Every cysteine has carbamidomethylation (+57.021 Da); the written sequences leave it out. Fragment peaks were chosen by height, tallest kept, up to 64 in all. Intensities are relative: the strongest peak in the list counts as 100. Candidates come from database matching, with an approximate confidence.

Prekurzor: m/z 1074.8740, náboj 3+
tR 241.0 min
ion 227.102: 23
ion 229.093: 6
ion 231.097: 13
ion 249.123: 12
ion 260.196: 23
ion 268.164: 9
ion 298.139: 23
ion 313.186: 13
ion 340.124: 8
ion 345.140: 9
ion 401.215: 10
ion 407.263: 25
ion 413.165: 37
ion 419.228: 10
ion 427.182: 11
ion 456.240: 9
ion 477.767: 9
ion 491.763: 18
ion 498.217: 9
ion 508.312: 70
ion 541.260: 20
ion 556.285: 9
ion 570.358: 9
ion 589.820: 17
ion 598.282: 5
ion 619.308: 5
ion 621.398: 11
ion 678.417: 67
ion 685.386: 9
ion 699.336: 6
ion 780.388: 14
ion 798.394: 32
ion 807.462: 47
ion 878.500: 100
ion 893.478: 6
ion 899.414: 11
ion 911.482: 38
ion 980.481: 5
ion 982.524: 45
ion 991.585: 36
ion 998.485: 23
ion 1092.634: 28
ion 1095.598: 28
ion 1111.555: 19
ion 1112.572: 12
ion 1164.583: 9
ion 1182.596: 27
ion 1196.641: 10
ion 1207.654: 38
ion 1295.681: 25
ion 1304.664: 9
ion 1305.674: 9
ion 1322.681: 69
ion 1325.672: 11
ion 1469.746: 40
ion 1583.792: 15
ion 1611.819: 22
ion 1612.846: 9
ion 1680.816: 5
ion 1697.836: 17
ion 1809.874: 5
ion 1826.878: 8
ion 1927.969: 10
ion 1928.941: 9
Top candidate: AEPEADKGTVLALTENNFDDTIAEGITFIK
Chance of being right: 99%
PTMs: none | Calculated monoisotopic mass: 3221.5980 Da | Precursor error: +0.7 ppm | Share of listed intensity explained: 72% | From protein: Thioredoxin domain-containing protein 5 (TXNDC5, Q8NBS9) | Location: 315-344 | Residues the ladder does not order: A1-P3, K7-T9, I29-K30
Fragment ions:
227.102 → internal EP
229.093 → internal NN
231.097 → internal TE
249.123 → internal TF
260.196 → y2
298.139 → b3
345.140 → internal TEN
407.263 → y3
413.165 → internal PEAD
419.228 → internal GITF
427.182 → b4
498.217 → b5
508.312 → y4
541.260 → internal PEADK
556.285 → b11^2+
598.282 → internal PEADKG
621.398 → y5
678.417 → y6
807.462 → y7
878.500 → y8
899.414 → b9
980.481 → b10-H2O
991.585 → y9
998.485 → b10
1092.634 → y10
1111.555 → b11
1164.583 → b12-H2O
1182.596 → b12
1207.654 → y11
1295.681 → b13
1304.664 → y12-H2O
1305.674 → y24^2+
1322.681 → y12
1469.746 → y13
1583.792 → y14
1680.816 → y15-NH3
1697.836 → y15
1809.874 → y16-NH3
1826.878 → y16

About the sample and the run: Sample origin: Homo sapiens. Conditions of this sample: material: colon mucosa biopsy (sigmoid); clinical group: ulcerative colitis (non-inflamed tissue); method: nanoLC C18, Q Exactive Plus, positive DDA, label-free. Fragmentation type: HCD.